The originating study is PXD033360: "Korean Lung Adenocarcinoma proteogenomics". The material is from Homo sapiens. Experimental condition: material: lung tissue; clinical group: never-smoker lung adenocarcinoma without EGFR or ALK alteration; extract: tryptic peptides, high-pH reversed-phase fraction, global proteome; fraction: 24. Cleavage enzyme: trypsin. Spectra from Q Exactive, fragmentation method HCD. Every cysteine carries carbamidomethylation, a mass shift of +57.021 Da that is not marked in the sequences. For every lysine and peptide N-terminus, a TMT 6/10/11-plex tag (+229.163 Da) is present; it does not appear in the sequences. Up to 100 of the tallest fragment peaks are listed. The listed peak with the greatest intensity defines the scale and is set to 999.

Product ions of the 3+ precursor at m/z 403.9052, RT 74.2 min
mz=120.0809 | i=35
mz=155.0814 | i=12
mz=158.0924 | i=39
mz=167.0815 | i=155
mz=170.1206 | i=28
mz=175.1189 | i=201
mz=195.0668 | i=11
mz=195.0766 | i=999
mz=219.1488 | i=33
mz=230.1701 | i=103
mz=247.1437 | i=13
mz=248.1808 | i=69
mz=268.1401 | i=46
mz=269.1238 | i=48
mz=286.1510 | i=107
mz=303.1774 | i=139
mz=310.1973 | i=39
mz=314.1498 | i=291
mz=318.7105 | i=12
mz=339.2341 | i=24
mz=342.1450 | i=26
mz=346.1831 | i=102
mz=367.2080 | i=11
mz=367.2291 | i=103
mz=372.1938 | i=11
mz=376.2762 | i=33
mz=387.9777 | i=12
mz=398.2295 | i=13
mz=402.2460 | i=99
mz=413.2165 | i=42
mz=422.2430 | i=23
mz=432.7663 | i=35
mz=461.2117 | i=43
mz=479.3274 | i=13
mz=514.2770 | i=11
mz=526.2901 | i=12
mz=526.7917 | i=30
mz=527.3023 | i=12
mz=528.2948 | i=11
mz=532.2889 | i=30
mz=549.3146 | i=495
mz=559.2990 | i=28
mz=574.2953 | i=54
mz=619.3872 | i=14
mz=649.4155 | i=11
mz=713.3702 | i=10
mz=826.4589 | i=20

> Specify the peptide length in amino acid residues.
Peptide length = 8 residues.

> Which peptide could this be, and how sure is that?
HLRLDGNR (confidence 99%)

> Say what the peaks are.
y1-NH3+ (158.0924), y1+ (175.1189), whole tag (230.1701), b3-NH3++ (310.1973), b3++ (318.7105), a1+ (339.2341), y3+ (346.1831), b1+ (367.2291), parent-NH3+++ (398.2295), y7++ (422.2430), b5++ (432.7663), y4+ (461.2117), y5+ (574.2953), b3-NH3+ (619.3872), y6-NH3+ (713.3702), y7-NH3+ (826.4589)

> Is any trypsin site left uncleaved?
Yes: after R3 (1 in all).

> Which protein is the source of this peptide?
Lumican (LUM, P51884), residues 308 to 315.

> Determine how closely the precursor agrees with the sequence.
Against the calculated m/z of 403.9053, the error is -0.3 ppm.

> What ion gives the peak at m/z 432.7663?
m/z 432.7663 is identified as b5++, representing the first 5 residues (HLRLD), charge 2+.